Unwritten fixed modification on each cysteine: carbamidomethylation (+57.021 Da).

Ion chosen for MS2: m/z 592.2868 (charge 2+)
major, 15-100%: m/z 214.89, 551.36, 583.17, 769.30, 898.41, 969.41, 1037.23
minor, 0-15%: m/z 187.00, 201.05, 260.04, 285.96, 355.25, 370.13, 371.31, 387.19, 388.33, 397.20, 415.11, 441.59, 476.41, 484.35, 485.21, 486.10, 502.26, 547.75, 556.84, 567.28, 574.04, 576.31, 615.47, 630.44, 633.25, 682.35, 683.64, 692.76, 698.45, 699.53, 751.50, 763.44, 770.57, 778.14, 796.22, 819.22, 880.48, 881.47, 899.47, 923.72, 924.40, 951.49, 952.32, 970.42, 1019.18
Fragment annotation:
- 260.04: y2
- 388.33: y3
- 551.36: y4
- 682.35: y5
- 769.30: y6
- 898.41: y7
- 969.41: y8
- 556.84: y9^2+
- 214.89: b2
- 285.96: b3
- 415.11: b4
- 502.26: b5
- 633.25: b6
- 796.22: b7
- 924.40: b8
- 1037.23: b9
- 370.13: y3-H2O
- 881.47: y7-NH3
- 951.49: y8-H2O
- 778.14: b7-H2O
- 187.00: a2
- 387.19: a4
- 583.17: parent-H2O^2+
- 899.47: y7 isotope
- 970.42: y8 isotope
Proposed peptides:
1. AE(me)AESMYQIK	good, 90%
PTMs: methylation on E2
Chemical formula: C51H82N12O18S
Calculated mass: 1182.5591 Da
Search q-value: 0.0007
From protein: Keratin, type II cytoskeletal 8 (KRT8, P05787)
Protein positions: 276-285
Protein's organism: Homo sapiens
Neutral mass: 1182.559 Da

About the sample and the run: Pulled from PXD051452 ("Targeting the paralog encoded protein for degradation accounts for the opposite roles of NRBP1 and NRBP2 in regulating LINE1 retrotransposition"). The sample originates from Homo sapiens. The sample: strain: MCF-7; material: cells; extract: immunoprecipitate, in-gel trypsin digest. Proteolytic enzyme: trypsin. Fragment tolerance: 0.5 m/z.